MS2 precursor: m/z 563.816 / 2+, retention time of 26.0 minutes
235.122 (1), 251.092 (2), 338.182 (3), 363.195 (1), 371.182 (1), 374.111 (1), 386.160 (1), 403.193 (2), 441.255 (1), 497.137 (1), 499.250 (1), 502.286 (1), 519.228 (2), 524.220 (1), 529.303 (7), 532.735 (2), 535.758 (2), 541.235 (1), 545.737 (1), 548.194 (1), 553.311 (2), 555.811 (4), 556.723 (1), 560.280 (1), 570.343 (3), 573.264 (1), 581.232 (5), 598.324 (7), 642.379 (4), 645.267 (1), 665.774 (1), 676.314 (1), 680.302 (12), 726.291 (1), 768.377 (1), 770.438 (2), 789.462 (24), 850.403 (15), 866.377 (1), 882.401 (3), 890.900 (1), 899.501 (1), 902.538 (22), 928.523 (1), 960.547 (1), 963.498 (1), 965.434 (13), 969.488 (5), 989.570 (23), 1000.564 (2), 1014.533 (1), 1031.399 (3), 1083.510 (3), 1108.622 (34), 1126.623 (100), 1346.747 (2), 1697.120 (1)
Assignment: HSIFIPSIGR (prob. 90%)
Modifications: none
Bond coverage: 5 of 9
From protein: DUF833-domain-containing protein (PDIGIT_LOCUS13624, A0A9W4UPB5)
Protein positions: 235-244
Peak identities:
235.122 1 ?
251.092 2 ?
338.182 3 b_3
363.195 1 ?
371.182 1 ?
374.111 1 ?
386.160 1 ?
403.193 2 ?
441.255 1 ?
497.137 1 ?
499.250 1 ?
502.286 1 ?
519.228 2 ?
524.220 1 ?
529.303 7 y_5
532.735 2 ?
535.758 2 ?
541.235 1 ?
545.737 1 ?
548.194 1 ?
553.311 2 ?
555.811 4 ?
556.723 1 ?
560.280 1 ?
570.343 3 ?
573.264 1 ?
581.232 5 ?
598.324 7 b_5
642.379 4 y_6
645.267 1 ?
665.774 1 ?
676.314 1 ?
680.302 12 ?
726.291 1 ?
768.377 1 ?
770.438 2 ?
789.462 24 y_7
850.403 15 ?
866.377 1 ?
882.401 3 ?
890.900 1 ?
899.501 1 ?
902.538 22 y_8
928.523 1 ?
960.547 1 ?
963.498 1 ?
965.434 13 ?
969.488 5 ?
989.570 23 y_9
1000.564 2 ?
1014.533 1 ?
1031.399 3 ?
1083.510 3 ?
1108.622 34 ?
1126.623 100 p
1346.747 2 ?
1697.120 1 ?

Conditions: organism=Periconia digitata. Peptides were produced with trypsin as the protease. The peptides were measured on timsTOF Pro.